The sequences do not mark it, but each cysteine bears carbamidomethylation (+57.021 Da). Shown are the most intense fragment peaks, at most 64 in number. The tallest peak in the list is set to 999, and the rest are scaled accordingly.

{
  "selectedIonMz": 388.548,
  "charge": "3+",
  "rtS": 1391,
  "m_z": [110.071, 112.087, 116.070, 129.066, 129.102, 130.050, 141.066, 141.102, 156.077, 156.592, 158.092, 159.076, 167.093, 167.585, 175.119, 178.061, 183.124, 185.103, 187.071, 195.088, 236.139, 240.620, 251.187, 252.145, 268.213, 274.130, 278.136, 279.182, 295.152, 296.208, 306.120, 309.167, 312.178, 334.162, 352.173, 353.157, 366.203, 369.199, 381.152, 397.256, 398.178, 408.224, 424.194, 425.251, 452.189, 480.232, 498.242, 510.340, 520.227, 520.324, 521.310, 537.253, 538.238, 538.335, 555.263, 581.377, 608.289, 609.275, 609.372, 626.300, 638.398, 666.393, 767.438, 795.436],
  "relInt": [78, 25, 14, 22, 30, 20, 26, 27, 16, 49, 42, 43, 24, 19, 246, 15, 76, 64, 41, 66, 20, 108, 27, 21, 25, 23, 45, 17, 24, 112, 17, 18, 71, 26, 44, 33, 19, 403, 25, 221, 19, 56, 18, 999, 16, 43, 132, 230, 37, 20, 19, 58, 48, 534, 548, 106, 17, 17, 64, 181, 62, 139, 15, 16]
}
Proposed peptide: (+26.02)-RLELAGEGHR (confidence 90%)
Theoretical neutral mass: 1162.6207 Da | Matched intensity: 92% | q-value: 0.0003 | Stretches of unproven order: none
Assignments:
ion	m/z
imm H	110.07
imm R-NH3	112.09
int. AG	129.07
y2++	156.59
y1-NH3+	158.09
int. GE-CO	159.08
int. GH-CO	167.09
y1+	175.12
b1+	183.12
y3++	185.10
int. GE	187.07
int. GH	195.09
y4-H2O++	240.62
a2+	268.21
y5++	278.14
b2-NH3+	279.18
y2-NH3+	295.15
b2+	296.21
y2+	312.18
y3-NH3+	352.17
y3+	369.20
int. GEGH	381.15
a3+	397.26
b3-NH3+	408.22
b3+	425.25
y4-H2O+	480.23
y4+	498.24
a4+	510.34
b4-H2O+	520.32
b4-NH3+	521.31
y5-H2O+	537.25
y5-NH3+	538.24
b4+	538.34
y5+	555.26
a5+	581.38
y6-H2O+	608.29
y6-NH3+	609.28
b5+	609.37
y6+	626.30
a6+	638.40
b6+	666.39
a7+	767.44
b7+	795.44

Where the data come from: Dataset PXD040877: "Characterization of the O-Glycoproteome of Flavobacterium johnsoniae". Sample source (organism): Flavobacterium johnsoniae UW101. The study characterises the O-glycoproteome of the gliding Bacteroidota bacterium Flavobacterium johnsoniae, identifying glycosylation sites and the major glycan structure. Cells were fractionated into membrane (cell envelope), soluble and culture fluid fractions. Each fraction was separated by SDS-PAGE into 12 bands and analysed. Recorded for this sample: strain: UW101; extract: SDS-PAGE gel bands, trypsin digest. The sample was digested using trypsin. Data were collected on Orbitrap Fusion Lumos.